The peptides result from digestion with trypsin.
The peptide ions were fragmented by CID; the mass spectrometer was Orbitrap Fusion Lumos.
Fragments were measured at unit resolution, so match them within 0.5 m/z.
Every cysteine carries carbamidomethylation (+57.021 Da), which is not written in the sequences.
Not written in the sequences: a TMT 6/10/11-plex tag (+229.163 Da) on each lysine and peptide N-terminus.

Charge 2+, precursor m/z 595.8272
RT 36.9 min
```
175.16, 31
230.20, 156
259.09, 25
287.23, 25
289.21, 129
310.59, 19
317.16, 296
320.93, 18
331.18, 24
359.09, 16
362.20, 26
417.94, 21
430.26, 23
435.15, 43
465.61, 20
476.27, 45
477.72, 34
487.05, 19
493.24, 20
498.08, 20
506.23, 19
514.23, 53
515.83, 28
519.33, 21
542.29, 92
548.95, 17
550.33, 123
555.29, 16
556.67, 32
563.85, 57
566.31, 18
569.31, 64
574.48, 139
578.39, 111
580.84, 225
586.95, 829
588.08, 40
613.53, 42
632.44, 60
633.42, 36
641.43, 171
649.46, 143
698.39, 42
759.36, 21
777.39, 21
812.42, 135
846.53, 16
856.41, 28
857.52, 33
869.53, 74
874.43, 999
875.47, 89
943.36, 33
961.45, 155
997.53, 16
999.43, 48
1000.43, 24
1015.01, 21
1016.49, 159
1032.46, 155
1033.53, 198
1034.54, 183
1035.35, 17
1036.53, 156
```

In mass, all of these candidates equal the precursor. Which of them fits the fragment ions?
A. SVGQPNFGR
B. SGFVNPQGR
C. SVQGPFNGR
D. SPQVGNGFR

D = SPQVGNGFR. Compare the matched b and y ions: 7 for A, 4 for B, 6 for C and 13 for D.

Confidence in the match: 0.99
Assigned peaks: 175.16 (y1), 493.24 (y4), 550.33 (y5), 649.46 (y6), 777.39 (y7), 874.43 (y8), 317.16 (b1), 542.29 (b3), 641.43 (b4), 698.39 (b5), 812.42 (b6), 869.53 (b7), 1016.49 (b8), 362.20 (y3-NH3), 476.27 (y4-NH3), 759.36 (y7-H2O), 856.41 (y8-H2O), 999.43 (b8-NH3), 289.21 (a1), 514.23 (a3), 586.95 (parent-H2O++), 875.47 (y8 iso1), 1000.43 (b8-NH3 iso1)